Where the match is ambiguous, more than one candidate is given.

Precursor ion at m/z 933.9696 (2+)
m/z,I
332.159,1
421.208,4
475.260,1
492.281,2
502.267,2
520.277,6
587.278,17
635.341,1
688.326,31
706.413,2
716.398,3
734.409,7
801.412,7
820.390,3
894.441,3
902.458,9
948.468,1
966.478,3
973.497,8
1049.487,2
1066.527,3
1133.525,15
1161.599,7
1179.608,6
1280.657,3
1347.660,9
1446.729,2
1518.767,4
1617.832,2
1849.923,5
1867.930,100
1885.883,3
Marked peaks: 587.278 -> y5, 688.326 -> y6, 801.412 -> y7, 902.458 -> y8, 973.497 -> y9, 1133.525 -> y10, 1347.660 -> y11, 1446.729 -> y12, 421.208 -> b4, 520.277 -> b5, 734.409 -> b6, 894.441 -> b7, 1066.527 -> b9, 1179.608 -> b10, 1280.657 -> b11, 332.159 -> b3-18, 502.267 -> b5-18, 716.398 -> b6-18, 1161.599 -> b10-18, 492.281 -> a5, 706.413 -> a6
Rank 1: YSVAVK(hib)C(cam)ATITPDEAR [strong]
Mods: hydroxyisobutyrylation on K6 and carbamidomethylation on C7
Formula: C80H131N21O28S
Theoretical neutral mass: 1865.9193 Da
Precursor error: +2.9 ppm
Backbone bonds with an ion: 8 of 15
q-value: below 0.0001
Species: Mus musculus
Neutral mass: 1865.925 Da
Order not shown by the fragments: Y1-A4, P12-R16

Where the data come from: The sample material stems from Mus musculus. Sample details: material: kidney. The protease used was trypsin. Source instrument: timsTOF Pro. The software merged each recognised isotope cluster into one peak at charge 1.